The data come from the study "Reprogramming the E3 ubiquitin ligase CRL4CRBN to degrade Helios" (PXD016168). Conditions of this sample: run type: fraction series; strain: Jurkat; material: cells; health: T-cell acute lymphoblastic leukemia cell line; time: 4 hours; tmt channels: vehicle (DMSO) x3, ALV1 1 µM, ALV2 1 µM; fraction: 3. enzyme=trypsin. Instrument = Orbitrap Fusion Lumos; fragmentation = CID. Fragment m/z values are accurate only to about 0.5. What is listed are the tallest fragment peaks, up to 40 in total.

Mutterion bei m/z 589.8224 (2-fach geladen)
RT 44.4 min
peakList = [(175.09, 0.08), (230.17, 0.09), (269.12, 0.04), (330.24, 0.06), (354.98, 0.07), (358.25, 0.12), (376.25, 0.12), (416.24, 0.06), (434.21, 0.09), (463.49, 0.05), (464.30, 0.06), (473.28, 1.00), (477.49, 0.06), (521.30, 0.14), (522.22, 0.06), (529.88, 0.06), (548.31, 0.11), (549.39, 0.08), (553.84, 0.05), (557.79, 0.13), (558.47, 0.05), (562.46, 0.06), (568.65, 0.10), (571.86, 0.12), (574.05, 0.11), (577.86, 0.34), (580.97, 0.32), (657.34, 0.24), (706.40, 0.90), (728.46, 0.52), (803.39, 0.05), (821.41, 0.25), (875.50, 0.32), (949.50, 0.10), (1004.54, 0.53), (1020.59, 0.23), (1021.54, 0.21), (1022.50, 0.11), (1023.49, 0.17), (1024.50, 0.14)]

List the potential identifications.
(tmt)-QDLAAFER
Confidence: 99%
Close rivals: none

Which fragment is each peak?
y1 = 175.09; a1 = 330.24; b1 = 358.25; y3-NH3 = 434.21; b2 = 473.28; a3 = 558.47; p-H2O++ = 580.97; b4 = 657.34; y6 = 706.40; b5 = 728.46; y7-H2O = 803.39; y7 = 821.41; b6 = 875.50; b7 = 1004.54

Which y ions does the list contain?
y1, y6 and y7.